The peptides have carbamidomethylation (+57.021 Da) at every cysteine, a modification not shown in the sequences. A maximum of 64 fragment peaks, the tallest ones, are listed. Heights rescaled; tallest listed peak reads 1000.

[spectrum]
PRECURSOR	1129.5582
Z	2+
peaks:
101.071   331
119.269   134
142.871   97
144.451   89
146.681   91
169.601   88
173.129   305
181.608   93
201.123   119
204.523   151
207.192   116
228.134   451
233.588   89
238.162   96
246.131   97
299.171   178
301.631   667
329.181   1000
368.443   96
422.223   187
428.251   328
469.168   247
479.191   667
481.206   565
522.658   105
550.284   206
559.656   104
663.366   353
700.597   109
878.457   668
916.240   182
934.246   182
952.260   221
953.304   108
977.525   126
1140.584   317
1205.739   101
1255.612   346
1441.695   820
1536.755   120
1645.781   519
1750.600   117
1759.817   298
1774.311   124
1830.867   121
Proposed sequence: TVQVANGFWDYVSQLQSSTK
Estimated confidence: 99%
Elemental formula: C101H152N26O33; Theoretical neutral mass: 2257.1015 Da; Mass error: +0.1 ppm; Matched intensity: 58%; Bonds covered: 13 of 19; Precursor neutral mass: 2257.102 Da
Peak annotations: 101.071 [Q immonium], 173.129 [a2+], 201.123 [b2+], 228.134 [VQ internal], 299.171 [QVA internal], 329.181 [b3+], 422.223 [y4+], 428.251 [b4+], 550.284 [y5+], 663.366 [y6+], 878.457 [y8+], 977.525 [y9+], 1140.584 [y10+], 1255.612 [y11+], 1441.695 [y12+], 1645.781 [y14+], 1759.817 [y15+], 1830.867 [y16+]

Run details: Taxonomy: Xenopus laevis. Sample conditions: material: calvaria bone (frontoparietal); time: stage NF60 (metamorphic tadpole). Proteins were subjected to digestion with trypsin. Instrument for these spectra: Q Exactive HF-X. Multiply charged fragments may be listed at their singly charged m/z, since the data were charge-deconvoluted.